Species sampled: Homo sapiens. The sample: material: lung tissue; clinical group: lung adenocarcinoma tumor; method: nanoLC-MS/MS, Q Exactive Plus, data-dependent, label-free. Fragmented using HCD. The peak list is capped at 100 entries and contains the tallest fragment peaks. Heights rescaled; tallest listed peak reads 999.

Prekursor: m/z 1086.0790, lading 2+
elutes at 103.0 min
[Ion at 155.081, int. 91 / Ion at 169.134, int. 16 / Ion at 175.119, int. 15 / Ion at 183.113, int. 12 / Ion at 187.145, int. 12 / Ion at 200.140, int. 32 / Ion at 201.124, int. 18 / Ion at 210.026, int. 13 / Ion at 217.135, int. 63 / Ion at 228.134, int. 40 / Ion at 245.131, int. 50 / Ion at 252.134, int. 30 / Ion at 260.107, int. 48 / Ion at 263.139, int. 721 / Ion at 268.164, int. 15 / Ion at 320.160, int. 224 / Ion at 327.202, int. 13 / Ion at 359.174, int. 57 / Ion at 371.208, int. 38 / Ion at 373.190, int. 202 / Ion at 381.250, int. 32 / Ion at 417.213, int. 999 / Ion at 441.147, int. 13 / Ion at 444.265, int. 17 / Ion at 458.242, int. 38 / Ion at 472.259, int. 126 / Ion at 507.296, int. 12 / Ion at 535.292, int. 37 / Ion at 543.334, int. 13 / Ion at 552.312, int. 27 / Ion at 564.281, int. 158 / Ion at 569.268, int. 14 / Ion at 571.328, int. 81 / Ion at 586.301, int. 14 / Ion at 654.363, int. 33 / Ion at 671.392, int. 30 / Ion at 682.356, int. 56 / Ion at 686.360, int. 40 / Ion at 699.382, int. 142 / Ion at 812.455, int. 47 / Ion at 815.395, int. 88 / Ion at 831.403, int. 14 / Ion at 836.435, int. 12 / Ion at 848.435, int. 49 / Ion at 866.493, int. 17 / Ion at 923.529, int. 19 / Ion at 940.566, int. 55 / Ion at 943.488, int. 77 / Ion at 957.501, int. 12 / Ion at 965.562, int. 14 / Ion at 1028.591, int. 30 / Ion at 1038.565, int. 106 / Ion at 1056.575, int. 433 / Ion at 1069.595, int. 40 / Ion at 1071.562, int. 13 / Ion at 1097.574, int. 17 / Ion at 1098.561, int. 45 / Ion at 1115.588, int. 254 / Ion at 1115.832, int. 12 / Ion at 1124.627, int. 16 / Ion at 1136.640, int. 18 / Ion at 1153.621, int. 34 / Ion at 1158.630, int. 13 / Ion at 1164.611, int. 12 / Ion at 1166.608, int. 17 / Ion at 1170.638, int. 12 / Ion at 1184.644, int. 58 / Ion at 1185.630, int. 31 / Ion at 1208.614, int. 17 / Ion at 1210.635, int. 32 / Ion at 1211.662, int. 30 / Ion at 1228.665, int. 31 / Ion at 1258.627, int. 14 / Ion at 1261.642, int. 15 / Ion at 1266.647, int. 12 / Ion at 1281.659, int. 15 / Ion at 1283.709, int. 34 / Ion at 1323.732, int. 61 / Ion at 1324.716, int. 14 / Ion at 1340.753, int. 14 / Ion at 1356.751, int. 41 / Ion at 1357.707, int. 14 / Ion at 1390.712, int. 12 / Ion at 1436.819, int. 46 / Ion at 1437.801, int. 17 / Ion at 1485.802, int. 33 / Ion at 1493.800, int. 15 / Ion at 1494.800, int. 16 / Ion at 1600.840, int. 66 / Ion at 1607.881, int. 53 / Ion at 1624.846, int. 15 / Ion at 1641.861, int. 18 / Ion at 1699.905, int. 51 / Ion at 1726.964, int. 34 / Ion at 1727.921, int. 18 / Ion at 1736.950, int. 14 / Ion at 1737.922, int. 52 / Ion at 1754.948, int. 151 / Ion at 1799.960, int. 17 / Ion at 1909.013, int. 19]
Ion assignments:
m/z 263.139: y2 +PF
m/z 320.160: y3 +G
m/z 417.213: y4 +P
m/z 564.281: y5 +F
m/z 848.435: y8 +LGN
m/z 1115.588: y11 +PGL
m/z 1228.665: y12 +L
m/z 1485.802: y14 +EK
m/z 1600.840: y15 +D
m/z 1699.905: y16 +V
m/z 245.131: b2 +IM
m/z 373.190: b3 +Q
m/z 472.259: b4 +V
m/z 571.328: b5 +V
m/z 686.360: b6 +D
m/z 815.395: b7 +E
m/z 943.488: b8 +K
m/z 1056.575: b9 +L
m/z 1153.621: b10 +P
m/z 1323.732: b12 +GL
m/z 1436.819: b13 +L
m/z 1607.881: b15 +GN
m/z 1754.948: b16 +F
m/z 1909.013: b18 +PG
m/z 831.403: y8-NH3
m/z 1098.561: y11-NH3
m/z 1038.565: b9-H2O
m/z 1736.950: b16-H2O
m/z 1737.922: b16-NH3
m/z 217.135: a2
m/z 444.265: a4
m/z 543.334: a5
m/z 1726.964: a16
m/z 155.081: internal-PG
m/z 200.140: internal-QV-CO
m/z 228.134: internal-QV
m/z 252.134: internal-PGP
m/z 260.107: internal-MQ
m/z 268.164: internal-LPG
m/z 327.202: internal-QVV
m/z 359.174: internal-MQV
m/z 381.250: internal-LPGL
m/z 458.242: internal-MQVV
m/z 552.312: internal-PGLLGN
Possible identities:
#1 IMQVVDEKLPGLLGNFPGPF - 99%
Formula: C102H159N23O27S | Precursor error: -2.9 ppm | Bond coverage: 15 of 19 | Order taken from the database: I1-M2, G11-L12, G14-N15, P19-F20